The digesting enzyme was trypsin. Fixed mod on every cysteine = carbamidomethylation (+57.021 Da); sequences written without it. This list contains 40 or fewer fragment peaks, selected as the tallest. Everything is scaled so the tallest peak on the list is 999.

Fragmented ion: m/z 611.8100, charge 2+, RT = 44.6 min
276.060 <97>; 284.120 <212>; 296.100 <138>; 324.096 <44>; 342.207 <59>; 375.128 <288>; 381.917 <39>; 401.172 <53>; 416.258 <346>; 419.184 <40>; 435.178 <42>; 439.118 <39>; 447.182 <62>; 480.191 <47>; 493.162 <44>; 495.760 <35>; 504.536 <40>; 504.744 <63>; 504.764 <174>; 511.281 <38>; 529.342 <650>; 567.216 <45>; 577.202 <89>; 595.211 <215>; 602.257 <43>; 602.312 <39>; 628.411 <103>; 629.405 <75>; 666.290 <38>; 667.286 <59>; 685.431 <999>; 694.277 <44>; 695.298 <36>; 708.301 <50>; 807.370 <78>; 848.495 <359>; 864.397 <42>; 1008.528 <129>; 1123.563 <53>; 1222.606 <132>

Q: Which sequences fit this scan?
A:
1. VDCYGVLGIAR (prob. 99%)

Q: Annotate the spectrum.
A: 416.258 y4, 529.342 y5, 628.411 y6, 685.431 y7, 848.495 y8, 1008.528 y9, 504.764 y9²⁺, 1123.563 y10, 375.128 b3, 595.211 b5, 694.277 b6, 807.370 b7, 864.397 b8, 342.207 y3-NH3, 577.202 b5-H2O, 567.216 a5, 666.290 a6, 276.060 int(DC), 480.191 int(CYGV)